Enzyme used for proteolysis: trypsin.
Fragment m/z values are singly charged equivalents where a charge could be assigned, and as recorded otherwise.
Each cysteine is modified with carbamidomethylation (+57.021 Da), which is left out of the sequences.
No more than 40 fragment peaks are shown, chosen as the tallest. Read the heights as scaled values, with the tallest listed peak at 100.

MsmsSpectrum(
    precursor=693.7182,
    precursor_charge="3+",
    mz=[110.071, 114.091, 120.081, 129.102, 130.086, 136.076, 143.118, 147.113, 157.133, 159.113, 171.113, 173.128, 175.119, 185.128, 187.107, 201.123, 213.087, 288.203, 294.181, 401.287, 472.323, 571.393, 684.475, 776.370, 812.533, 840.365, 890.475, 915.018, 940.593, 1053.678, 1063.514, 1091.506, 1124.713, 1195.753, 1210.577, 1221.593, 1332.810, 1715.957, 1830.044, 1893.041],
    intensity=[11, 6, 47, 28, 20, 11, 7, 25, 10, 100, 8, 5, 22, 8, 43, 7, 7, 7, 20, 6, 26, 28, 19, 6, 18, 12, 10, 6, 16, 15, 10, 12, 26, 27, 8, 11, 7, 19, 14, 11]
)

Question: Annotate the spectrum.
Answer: y1 = 175.119, y2 = 288.203, y3 = 401.287, y4 = 472.323, y5 = 571.393, y6 = 684.475, y7 = 812.533, y8 = 940.593, y9 = 1053.678, y10 = 1124.713, y11 = 1195.753, y12 = 1332.810, y17++ = 890.475, y18 = 1893.041, b2 = 187.107, y17-CH4SO = 1715.957, a2 = 159.113, internal LG-CO = 143.118, internal AL-CO = 157.133, internal LG = 171.113, internal AL = 185.128, imm H = 110.071

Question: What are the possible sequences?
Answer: SVLGADM(ox)GHAALQQLVALLR, almost certain, 99%

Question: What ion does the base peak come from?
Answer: The ion a2 accounts for m/z 159.113: the first 2 residues (SV), charge 1+, minus CO.

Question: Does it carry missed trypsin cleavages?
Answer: Missed cleavages: none.